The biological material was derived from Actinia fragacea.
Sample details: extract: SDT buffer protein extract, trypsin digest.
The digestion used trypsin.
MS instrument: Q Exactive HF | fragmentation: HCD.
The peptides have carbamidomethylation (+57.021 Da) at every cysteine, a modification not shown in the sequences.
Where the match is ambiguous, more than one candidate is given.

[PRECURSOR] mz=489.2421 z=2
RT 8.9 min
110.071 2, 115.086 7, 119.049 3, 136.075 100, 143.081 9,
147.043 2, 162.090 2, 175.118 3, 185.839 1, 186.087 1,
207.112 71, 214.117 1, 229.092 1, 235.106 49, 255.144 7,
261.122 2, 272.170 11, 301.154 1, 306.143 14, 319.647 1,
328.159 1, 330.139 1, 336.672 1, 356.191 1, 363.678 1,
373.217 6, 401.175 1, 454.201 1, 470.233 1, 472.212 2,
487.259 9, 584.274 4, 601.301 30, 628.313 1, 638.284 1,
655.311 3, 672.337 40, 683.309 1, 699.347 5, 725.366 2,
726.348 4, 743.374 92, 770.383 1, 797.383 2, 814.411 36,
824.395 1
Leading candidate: YAAANNTPR (prob. 99%)
Modified residues: none
Calculated monoisotopic mass: 976.4726 Da
Explained intensity: 95%
Backbone bonds with an ion: 8 of 8
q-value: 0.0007
Protein: Acidic mammalian chitinase-like (LOC116288316, A0A6P8HE76)
Annotation: 115.09 = int. AA-CO | 136.08 = Imm-Y | 143.08 = int. AA | 175.12 = y1 | 186.09 = int. AN | 207.11 = a2 | 214.12 = int. AAA | 229.09 = int. NN | 235.11 = b2 | 255.14 = y2-NH3 | 272.17 = y2 | 301.15 = y5²⁺ | 306.14 = b3 | 328.16 = y6-NH3²⁺ | 330.14 = int. NNT | 336.67 = y6²⁺ | 356.19 = y3-NH3 | 363.68 = y7-NH3²⁺ | 373.22 = y3 | 401.18 = int. ANNT | 470.23 = y4-NH3 | 487.26 = y4 | 584.27 = y5-NH3 | 601.30 = y5 | 655.31 = y6-NH3 | 672.34 = y6 | 725.37 = y7-H2O | 726.35 = y7-NH3 | 743.37 = y7 | 797.38 = y8-NH3 | 814.41 = y8